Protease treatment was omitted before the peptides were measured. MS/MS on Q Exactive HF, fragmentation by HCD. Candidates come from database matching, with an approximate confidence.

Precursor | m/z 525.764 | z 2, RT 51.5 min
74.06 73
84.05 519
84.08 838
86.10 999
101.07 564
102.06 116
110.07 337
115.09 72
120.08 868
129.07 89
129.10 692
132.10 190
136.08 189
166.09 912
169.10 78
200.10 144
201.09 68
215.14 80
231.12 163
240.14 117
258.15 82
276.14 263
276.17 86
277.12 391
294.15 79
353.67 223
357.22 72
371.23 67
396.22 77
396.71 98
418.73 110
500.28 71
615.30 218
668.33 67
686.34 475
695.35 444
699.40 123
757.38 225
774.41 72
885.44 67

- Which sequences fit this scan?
  KEIEDAAQF (firm)

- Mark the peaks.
  immonium E-H2O 84.05; immonium K-NH3 84.08; immonium L/I 86.10; immonium Q 101.07; immonium E 102.06; immonium F 120.08; y1 166.09; internal-AQ 200.10; b2-H2O 240.14; b2 258.15; y2-H2O 276.14; y2-NH3 277.12; y2 294.15; b3 371.23; b4 500.28; b5 615.30; b6-H2O 668.33; b6 686.34; b7 757.38; b8 885.44

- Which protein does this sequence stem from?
  Pyruvate dehydrogenase E1 component subunit alpha, somatic form, mitochondrial (PDHA1, P08559), residues 344 to 352.

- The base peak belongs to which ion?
  m/z 86.10 is immonium L/I: the immonium ion of leucine or isoleucine.

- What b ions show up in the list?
  b2, b3, b4, b5, b6, b7 and b8.

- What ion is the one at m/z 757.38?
  m/z 757.38, ion b7, the first 7 residues (KEIEDAA), charge 1+.